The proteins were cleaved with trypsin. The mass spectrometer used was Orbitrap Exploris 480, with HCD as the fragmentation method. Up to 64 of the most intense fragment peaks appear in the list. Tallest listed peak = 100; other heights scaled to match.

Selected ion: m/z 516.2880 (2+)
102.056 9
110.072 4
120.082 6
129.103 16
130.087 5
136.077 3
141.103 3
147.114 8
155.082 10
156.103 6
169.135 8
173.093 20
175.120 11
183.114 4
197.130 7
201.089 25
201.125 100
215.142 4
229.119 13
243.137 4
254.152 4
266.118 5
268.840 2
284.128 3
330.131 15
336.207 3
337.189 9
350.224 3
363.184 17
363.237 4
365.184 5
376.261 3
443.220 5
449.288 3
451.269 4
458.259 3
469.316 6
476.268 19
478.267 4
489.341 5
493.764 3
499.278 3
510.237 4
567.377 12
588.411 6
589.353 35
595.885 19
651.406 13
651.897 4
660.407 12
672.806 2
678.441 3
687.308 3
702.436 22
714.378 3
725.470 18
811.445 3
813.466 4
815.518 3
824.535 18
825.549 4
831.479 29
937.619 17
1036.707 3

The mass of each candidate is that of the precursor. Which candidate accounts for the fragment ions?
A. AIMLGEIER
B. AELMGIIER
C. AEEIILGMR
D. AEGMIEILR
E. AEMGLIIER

Answer: C
Per candidate, the matched b and y ions number 1 for A, 3 for B, 9 for C, 3 for D and 3 for E.

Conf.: very likely, 90%
Interpreted peaks: 589.353 [y(5)]; 831.479 [y(7)]; 201.089 [b(2)]; 702.436 [y(6)]; 173.093 [a(2)]; 476.268 [y(4)]; 363.184 [y(3)]; 330.131 [b(3)]; 175.120 [y(1)]; 102.056 [imm E]; 443.220 [b(4)]; 813.466 [y(7)-H2O]; 458.259 [y(4)-H2O]
Another precursor seems to contribute: DIEGPVLVHVLTKK/3 at m/z 516.65, with 147.114 [y(1)]; 229.119 [b(2)]; 376.261 [y(3)]; 489.341 [y(4)]; 588.411 [y(5)]; 725.470 [y(6)]; 824.535 [y(7)]; 937.619 [y(8)]